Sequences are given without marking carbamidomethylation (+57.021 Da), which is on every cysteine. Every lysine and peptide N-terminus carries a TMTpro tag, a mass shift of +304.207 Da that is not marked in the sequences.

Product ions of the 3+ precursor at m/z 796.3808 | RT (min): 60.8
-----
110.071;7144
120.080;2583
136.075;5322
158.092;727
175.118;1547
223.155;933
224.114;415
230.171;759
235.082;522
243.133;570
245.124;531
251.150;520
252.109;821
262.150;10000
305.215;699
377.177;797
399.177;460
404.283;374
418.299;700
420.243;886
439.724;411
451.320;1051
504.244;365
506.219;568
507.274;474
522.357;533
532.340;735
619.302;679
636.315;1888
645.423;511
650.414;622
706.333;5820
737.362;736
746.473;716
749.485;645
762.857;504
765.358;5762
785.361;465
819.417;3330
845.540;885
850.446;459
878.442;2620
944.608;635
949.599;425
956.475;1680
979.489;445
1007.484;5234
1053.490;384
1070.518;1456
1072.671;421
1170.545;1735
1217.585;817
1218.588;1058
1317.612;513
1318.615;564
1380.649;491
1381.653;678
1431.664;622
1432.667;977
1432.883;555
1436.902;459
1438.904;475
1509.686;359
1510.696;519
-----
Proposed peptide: DSEELEYFNHISIEDSR
Match probability: 0.99
Alternatives: none
Chemical formula: C97[13C]7H156N24[15N]2O38; Precursor mass error: -1.8 ppm; Bond coverage: 16 of 16; Source protein: Microprocessor complex subunit DGCR8 (DGCR8, Q8WYQ5); Protein positions: 591-607; Neutral mass: 2386.121 Da; Residues the ladder does not order: none
Marked peaks: 110.071: Imm-H | 120.080: Imm-F | 136.075: Imm-Y | 158.092: y1-NH3 | 175.118: y1 | 223.155: int. HI-CO | 224.114: int. NH-CO | 243.133: int. EL | 245.124: y2-NH3 | 251.150: int. HI | 252.109: int. NH | 262.150: y2 | 305.215: cleaved tag | 377.177: y3 | 399.177: int. FNH | 420.243: b1 | 506.219: y4 | 507.274: b2 | 619.302: y5 | 636.315: b3 | 706.333: y6 | 737.362: a4 | 765.358: b4 | 819.417: y7 | 850.446: a5 | 878.442: b5 | 956.475: y8 | 979.489: a6 | 1007.484: b6 | 1053.490: y9-NH3 | 1070.518: y9 | 1170.545: b7 | 1217.585: y10 | 1218.588: y10 M+1 | 1317.612: b8 | 1318.615: b8 M+1 | 1380.649: y11 | 1381.653: y11 M+1 | 1431.664: b9 | 1432.667: b9 M+1 | 1509.686: y12 | 1510.696: y12 M+1

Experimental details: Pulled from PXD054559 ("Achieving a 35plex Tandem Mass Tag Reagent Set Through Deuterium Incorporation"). Sample: Homo sapiens. For digestion, trypsin was used. Fragmentation = HCD.